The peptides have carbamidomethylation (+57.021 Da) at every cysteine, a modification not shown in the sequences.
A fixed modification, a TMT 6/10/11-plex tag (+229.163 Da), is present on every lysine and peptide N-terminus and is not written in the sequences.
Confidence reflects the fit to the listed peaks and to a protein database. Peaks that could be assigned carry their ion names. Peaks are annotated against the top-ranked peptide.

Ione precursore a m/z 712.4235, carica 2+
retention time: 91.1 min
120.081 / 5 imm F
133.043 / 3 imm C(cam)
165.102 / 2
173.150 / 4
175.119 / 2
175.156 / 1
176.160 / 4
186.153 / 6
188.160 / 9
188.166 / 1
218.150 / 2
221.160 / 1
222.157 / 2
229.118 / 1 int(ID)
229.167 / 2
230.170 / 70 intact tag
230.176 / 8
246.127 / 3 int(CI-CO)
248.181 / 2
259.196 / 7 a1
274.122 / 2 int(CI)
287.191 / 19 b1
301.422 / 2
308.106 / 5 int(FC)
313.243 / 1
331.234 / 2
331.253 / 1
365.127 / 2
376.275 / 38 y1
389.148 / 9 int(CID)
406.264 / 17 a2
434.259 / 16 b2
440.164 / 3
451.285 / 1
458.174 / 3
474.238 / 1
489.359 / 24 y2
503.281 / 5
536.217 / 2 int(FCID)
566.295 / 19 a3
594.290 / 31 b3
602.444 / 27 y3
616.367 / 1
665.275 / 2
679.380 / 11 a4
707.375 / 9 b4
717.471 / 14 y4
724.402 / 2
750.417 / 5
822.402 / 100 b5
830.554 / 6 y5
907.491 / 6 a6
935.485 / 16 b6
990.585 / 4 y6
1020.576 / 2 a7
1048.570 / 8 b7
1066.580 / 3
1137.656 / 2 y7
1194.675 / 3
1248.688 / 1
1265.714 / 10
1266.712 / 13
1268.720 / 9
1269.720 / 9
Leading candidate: GFCIDILK [0.99]
Chemical formula: C60[13C]8H112N12[15N]2O16S
Monoisotopic mass: 1422.8311 Da
Error: +1.0 ppm
Intensity explained: 79%
Cleavages seen: 7 of 7
Measured neutral mass: 1422.832 Da
Order taken from the database: none

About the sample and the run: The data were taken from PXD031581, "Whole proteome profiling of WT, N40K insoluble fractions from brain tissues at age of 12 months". The biological material was derived from Mus musculus. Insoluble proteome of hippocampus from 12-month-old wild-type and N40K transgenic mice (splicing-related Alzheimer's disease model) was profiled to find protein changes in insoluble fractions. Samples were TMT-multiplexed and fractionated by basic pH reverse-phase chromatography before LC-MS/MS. Hippocampus extracted with RIPA; insoluble pellet in 8 M urea/2% SDS, in-gel digestion, TMT labeling, basic pH RP-HPLC into 80 fractions, 2.5 h C18 nanoLC gradient, Q Exactive HF data-dependent MS/MS. Conditions of this sample: run type: fraction series; material: hippocampus; time: 12 months of age; extract: RIPA-insoluble fraction (8 M urea, 2% SDS); tmt mix: wild type and N40K transgenic; fraction: 28. The digest was prepared with trypsin. Instrument = Q Exactive HF; fragmentation = HCD.